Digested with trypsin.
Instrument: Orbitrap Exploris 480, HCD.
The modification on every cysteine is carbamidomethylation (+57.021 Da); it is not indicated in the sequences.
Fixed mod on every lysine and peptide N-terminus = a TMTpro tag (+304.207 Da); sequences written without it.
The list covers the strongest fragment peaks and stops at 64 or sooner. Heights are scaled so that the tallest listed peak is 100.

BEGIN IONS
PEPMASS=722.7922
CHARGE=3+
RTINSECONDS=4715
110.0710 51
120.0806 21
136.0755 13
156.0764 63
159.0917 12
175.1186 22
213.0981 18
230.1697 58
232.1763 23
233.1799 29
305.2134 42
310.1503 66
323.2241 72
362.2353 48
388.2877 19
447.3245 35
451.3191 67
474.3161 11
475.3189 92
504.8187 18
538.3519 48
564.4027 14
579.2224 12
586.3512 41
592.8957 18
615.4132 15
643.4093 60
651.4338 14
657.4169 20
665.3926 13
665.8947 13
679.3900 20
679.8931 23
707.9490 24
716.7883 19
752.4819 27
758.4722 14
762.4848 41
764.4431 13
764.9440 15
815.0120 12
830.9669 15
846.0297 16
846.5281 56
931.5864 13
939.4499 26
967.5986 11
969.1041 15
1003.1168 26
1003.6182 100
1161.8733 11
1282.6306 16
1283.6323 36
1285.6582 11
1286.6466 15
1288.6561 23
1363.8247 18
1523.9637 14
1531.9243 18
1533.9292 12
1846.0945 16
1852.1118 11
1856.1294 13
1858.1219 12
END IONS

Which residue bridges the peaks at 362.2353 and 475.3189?
The difference is 113.0836, which corresponds to leucine or isoleucine (L/I), residue mass 113.0841.

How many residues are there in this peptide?
Residue count: 12.

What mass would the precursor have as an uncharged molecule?
2165.355 Da, found by subtracting 1.00728 from the m/z and multiplying the difference by 3.

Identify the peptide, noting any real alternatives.
GLPAPIEKTISK
Reliability: 0.99
Lower-ranked matches: none close

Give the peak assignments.
y(1) 451.3191, y(2) 538.3519, y(3) 651.4338, y(4) 752.4819, y(5) 2+ 592.8957, y(6) 2+ 657.4169, y(8) 1523.9637, y(8) 2+ 762.4848, y(10) 2+ 846.5281, b(1) 362.2353, b(2) 475.3189, b(4) 643.4093, b(8) 2+ 707.9490, b(9) 2+ 758.4722, b(10) 2+ 815.0120, a(2) 447.3245, a(4) 615.4132, prec-H2O 3+ 716.7883, whole tag 305.2134

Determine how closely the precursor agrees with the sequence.
The expected m/z is 722.7941, making the error -2.7 ppm.